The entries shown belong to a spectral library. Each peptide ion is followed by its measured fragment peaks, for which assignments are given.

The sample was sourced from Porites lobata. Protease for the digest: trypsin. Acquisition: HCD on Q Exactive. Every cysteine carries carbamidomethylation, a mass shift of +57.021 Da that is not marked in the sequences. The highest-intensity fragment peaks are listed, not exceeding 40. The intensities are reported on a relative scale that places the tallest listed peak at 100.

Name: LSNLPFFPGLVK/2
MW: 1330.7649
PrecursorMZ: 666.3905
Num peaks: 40
104.053 11
120.081 33 imm F
129.102 11 y1-H2O
136.076 21
147.113 18 y1
155.118 15
157.134 10
173.128 13 a2
175.119 9
183.113 17 b2-H2O
185.128 18
197.128 9
199.180 9
200.139 73 NL-CO internal
201.123 23 b2
202.082 20 SN internal
203.121 11
210.025 11
226.119 15
228.134 31 NL internal
231.116 12
233.165 9
245.128 10 PF internal
246.181 11 y2
268.165 9 PGL internal
297.156 27 b3-H2O
315.166 68 b3
367.234 15 PGLV internal
400.255 24 a4
428.251 13 b4
452.769 14 y8^2+
513.339 59 y5
659.357 10 PFFPGL internal
660.407 13 y6
758.426 12
873.538 13
886.469 9
904.529 100 y8
1033.545 11
1103.600 10
Estimated probability: 99%

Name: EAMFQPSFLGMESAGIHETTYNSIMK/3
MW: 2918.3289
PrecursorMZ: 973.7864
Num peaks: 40
201.087 57 b2
251.121 15 MF-CO internal
276.134 42 FQ internal
278.153 18 y2
279.116 14 MF internal
314.117 32 b3-H2O
314.150 10 PSF-H2O internal
316.166 12
330.112 78 MES-H2O internal
332.128 45 b3
332.159 17 PSF internal
348.123 25 MES internal
407.175 11 MFQ internal
423.170 13
449.186 14
451.202 10 a4
461.185 15 b4-H2O
479.196 15 b4
607.254 11 b5
762.352 10
853.449 12
934.929 30 y17^2+
957.473 12 y8
991.471 15 y18^2+
991.972 24 y18^2+ M+1
1065.004 12 y19^2+
1086.512 12 y9
1108.520 9 b10
1117.050 17
1125.550 16
1148.043 10 y21-H2O^2+
1148.543 21 y21-NH3^2+
1149.049 56 y21-NH3^2+ M+1
1157.049 100 y21^2+
1212.570 28 y22-NH3^2+
1223.574 30 y10
1239.570 11
1393.680 20 y12
1551.744 15 y14
1868.854 14 y17
Estimated probability: 99%